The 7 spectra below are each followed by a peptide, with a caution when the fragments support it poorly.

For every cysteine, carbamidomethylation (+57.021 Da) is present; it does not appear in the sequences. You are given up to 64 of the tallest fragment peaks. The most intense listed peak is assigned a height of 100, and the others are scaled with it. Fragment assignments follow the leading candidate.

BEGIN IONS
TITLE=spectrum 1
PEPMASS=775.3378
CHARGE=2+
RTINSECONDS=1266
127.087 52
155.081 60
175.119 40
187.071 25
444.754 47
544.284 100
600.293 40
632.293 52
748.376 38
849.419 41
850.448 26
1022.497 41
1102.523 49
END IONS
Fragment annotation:
| m/z | ion |
|---|---|
| 175.119 | y1 +R |
| 544.284 | y6 |
| 748.376 | y8 +GF |
| 849.419 | y9 +T |
| 632.293 | y13++ |
| 1102.523 | y12-CH4SO |
| 600.293 | y13-CH4SO++ |
| 127.087 | int GP-CO |
| 155.081 | int GP |
Candidates: {"GDGGPP(ox)GM(ox)TGFP(ox)GAAGR": "20%", "GDGGP(ox)P(ox)GMTGFP(ox)GAAGR": "15%"}
Positional isomers that this scan does not fully resolve.

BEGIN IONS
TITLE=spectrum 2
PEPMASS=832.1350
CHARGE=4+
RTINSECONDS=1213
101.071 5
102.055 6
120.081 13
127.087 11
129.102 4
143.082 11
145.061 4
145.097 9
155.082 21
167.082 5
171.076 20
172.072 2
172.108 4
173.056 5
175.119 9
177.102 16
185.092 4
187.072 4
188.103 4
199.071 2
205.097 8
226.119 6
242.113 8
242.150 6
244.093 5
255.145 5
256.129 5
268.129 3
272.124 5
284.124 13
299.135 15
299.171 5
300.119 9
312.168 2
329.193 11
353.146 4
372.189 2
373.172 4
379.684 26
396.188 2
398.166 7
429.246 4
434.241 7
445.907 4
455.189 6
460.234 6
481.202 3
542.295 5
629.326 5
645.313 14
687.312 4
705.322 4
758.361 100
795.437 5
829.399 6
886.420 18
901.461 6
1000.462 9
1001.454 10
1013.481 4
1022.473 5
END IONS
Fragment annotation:
| m/z | ion |
|---|---|
| 175.119 | y1 +R |
| 329.193 | y3 +GP |
| 460.234 | y4 +M |
| 645.313 | y6 +GQ |
| 758.361 | y7 +P(ox) |
| 379.684 | y7++ |
| 829.399 | y8 +A |
| 886.420 | y9 +G |
| 1000.462 | y10 +N |
| 205.097 | b2 +GF |
| 705.322 | b8 |
| 255.145 | y2-NH3 |
| 312.168 | y3-NH3 |
| 687.312 | b8-H2O |
| 177.102 | a2 |
| 127.087 | int GP-CO |
| 143.082 | int P(ox)G-CO |
| 145.061 | int SG |
| 155.082 | int GP |
| 171.076 | int P(ox)G |
| 172.072 | int NG |
| 173.056 | int DG |
| 185.092 | int AP(ox) |
| 187.072 | int DA |
| 226.119 | int AGP |
| 242.113 | int GAP(ox) |
| 244.093 | int EN |
| 299.135 | int P(ox)GQ |
| 300.119 | int GEP(ox) |
| 372.189 | int DGAK |
| 373.172 | int SGLD |
| 101.071 | imm(Q) |
| 102.055 | imm(E) |
| 120.081 | imm(F) |
Candidates: {"GFSGLDGAKGDAGPAGPKGEP(ox)GSP(ox)GENGAP(ox)GQMGPR": "30%"}

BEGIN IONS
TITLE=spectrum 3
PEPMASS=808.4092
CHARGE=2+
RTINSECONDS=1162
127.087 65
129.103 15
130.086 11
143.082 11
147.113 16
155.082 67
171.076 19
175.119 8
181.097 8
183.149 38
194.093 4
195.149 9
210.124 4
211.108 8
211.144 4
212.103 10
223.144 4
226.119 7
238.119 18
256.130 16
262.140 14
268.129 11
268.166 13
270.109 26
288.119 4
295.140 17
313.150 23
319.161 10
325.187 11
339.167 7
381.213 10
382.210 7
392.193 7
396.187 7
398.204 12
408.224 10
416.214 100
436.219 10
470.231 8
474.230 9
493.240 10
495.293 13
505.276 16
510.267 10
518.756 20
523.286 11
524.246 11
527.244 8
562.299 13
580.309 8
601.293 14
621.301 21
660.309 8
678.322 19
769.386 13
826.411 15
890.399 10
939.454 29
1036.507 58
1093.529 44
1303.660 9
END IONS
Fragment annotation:
| m/z | ion |
|---|---|
| 147.113 | y1 +K |
| 262.140 | y2 +D |
| 319.161 | y3 +G |
| 416.214 | y4 +P |
| 601.293 | y6 +GQ |
| 769.386 | y8 +PA |
| 826.411 | y9 +G |
| 939.454 | y10 +P(ox) |
| 470.231 | y10++ |
| 1036.507 | y11 +P |
| 518.756 | y11++ |
| 1093.529 | y12 +G |
| 1303.660 | y14 +PI |
| 155.082 | b2 +GP |
| 256.130 | b3 +T |
| 313.150 | b4 +G |
| 523.286 | b6 +PI |
| 580.309 | b7 +G |
| 129.103 | y1-H2O |
| 130.086 | y1-NH3 |
| 398.204 | y4-H2O |
| 527.244 | y5-NH3 |
| 238.119 | b3-H2O |
| 295.140 | b4-H2O |
| 392.193 | b5-H2O |
| 505.276 | b6-H2O |
| 562.299 | b7-H2O |
| 127.087 | a2 |
| 495.293 | a6 |
| 143.082 | int P(ox)G-CO |
| 171.076 | int P(ox)G |
| 183.149 | int PI-CO |
| 211.108 | int PP(ox) |
| 211.144 | int PI |
| 226.119 | int QP |
| 268.129 | int GPP(ox) |
| 268.166 | int GPI |
| 270.109 | int PGD |
| 325.187 | int GPIG |
| 339.167 | int P(ox)GPA |
| 381.213 | int IGPP(ox) |
| 396.187 | int P(ox)GPAG |
| 436.219 | int PP(ox)GPA |
| 493.240 | int PP(ox)GPAG |
| 524.246 | int P(ox)GPAGQ |
Candidates: {"GPTGPIGPP(ox)GPAGQPGDK": "75%"}

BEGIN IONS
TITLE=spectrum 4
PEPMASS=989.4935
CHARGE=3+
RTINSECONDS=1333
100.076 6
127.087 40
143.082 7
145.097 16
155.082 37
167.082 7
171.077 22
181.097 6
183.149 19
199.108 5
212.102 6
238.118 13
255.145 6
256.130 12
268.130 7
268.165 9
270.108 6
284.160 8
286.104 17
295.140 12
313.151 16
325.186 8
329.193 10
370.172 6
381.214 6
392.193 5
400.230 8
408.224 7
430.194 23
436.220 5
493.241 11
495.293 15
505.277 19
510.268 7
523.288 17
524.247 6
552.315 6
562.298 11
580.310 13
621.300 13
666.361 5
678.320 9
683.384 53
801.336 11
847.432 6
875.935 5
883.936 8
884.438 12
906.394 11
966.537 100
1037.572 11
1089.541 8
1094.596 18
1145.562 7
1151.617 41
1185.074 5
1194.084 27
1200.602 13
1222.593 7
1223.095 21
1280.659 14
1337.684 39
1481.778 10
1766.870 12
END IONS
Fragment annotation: no assignments
Candidates: unassigned

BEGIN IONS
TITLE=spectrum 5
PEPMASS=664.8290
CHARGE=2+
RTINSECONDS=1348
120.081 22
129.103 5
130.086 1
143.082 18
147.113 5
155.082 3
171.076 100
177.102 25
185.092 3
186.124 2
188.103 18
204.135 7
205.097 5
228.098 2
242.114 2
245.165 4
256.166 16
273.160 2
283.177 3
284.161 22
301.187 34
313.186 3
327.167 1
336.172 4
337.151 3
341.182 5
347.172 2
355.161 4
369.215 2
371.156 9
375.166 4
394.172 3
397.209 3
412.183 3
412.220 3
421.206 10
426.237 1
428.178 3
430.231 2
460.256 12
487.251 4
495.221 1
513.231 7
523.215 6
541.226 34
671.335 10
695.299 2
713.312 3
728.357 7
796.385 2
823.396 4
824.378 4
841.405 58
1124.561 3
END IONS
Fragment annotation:
| m/z | ion |
|---|---|
| 147.113 | y1 +K |
| 204.135 | y2 +G |
| 301.187 | y3 +P |
| 430.231 | y4 +E |
| 487.251 | y5 +G |
| 671.335 | y7 +PS |
| 336.172 | y7++ |
| 728.357 | y8 +G |
| 841.405 | y9 +P(ox) |
| 421.206 | y9++ |
| 1124.561 | y12 +P(ox)GL |
| 205.097 | b2 +GF |
| 375.166 | b4 +P(ox)G |
| 129.103 | y1-H2O |
| 130.086 | y1-NH3 |
| 186.124 | y2-H2O |
| 283.177 | y3-H2O |
| 284.161 | y3-NH3 |
| 412.220 | y4-H2O |
| 327.167 | y7-H2O++ |
| 823.396 | y9-H2O |
| 177.102 | a2 |
| 347.172 | a4 |
| 143.082 | int P(ox)G-CO |
| 155.082 | int GP |
| 171.076 | int P(ox)G |
| 185.092 | int PS |
| 242.114 | int GPS |
| 341.182 | int GLP(ox)G |
| 355.161 | int P(ox)GPS |
| 371.156 | int PSGE |
| 397.209 | int P(ox)GLP(ox) |
| 412.183 | int P(ox)GPSG |
| 541.226 | int P(ox)GPSGE |
| 120.081 | imm(F) |
Candidates: {"GFP(ox)GLP(ox)GPSGEPGK": "35%", "GFP(ox)GIP(ox)GPSGEPGK": "35%"}
Mass alone cannot separate the I and L versions.

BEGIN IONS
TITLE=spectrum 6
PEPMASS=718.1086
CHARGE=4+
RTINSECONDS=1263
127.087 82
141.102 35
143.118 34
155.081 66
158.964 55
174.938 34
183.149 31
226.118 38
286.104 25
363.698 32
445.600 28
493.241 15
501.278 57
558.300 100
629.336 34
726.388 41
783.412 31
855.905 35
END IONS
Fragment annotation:
| m/z | ion |
|---|---|
| 501.278 | y5 |
| 558.300 | y6 +G |
| 629.336 | y7 +A |
| 726.388 | y8 +P |
| 363.698 | y8++ |
| 783.412 | y9 +G |
| 855.905 | y19++ |
| 143.118 | a2 |
| 127.087 | int GP-CO |
| 155.081 | int GP |
| 226.118 | int GPA |
| 286.104 | int P(ox)GD |
| 493.241 | int PP(ox)GPAG |
Candidates: {"GLTGPIGPP(ox)GPAGAP(ox)GDKGESGPSGPAGPTGAR": "30%"}

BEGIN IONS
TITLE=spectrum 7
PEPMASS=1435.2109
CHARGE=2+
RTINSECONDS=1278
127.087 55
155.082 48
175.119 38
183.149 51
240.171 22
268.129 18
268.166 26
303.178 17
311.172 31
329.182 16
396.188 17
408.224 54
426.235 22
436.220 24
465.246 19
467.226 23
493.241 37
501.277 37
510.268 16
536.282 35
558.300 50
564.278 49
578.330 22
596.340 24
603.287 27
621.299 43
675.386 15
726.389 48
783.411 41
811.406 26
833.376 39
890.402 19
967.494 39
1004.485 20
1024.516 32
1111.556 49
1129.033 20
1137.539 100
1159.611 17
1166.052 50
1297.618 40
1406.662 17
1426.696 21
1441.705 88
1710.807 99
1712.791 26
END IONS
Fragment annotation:
| m/z | ion |
|---|---|
| 175.119 | y1 +R |
| 303.178 | y3 +GA |
| 501.277 | y5 +PT |
| 558.300 | y6 +G |
| 726.389 | y8 +PA |
| 783.411 | y9 +G |
| 967.494 | y11 +PS |
| 1024.516 | y12 +G |
| 1111.556 | y13 +S |
| 1297.618 | y15 +GE |
| 1710.807 | y19 |
| 1137.539 | y26++ |
| 1166.052 | y27++ +G |
| 329.182 | b4 |
| 426.235 | b5 +P |
| 596.340 | b7 +IG |
| 1159.611 | b14 |
| 1129.033 | y26-NH3++ |
| 311.172 | b4-H2O |
| 408.224 | b5-H2O |
| 578.330 | b7-H2O |
| 675.386 | b8-H2O |
| 1426.696 | precursor-NH3++ |
| 127.087 | int GP-CO |
| 155.082 | int GP |
| 268.129 | int GPP(ox) |
| 268.166 | int GPI |
| 396.188 | int P(ox)GPAG |
| 436.220 | int PP(ox)GPA |
| 467.226 | int P(ox)GPAGA |
| 493.241 | int PP(ox)GPAG |
Candidates: {"GLTGPIGPP(ox)GPAGAP(ox)GDKGESGPSGPAGPTGAR": "35%"}

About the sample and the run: Material from Homo sapiens was analysed. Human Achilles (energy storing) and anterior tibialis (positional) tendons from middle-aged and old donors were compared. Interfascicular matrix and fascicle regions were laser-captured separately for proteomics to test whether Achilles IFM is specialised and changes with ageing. The digestion used trypsin. Acquisition instrument: Q Exactive.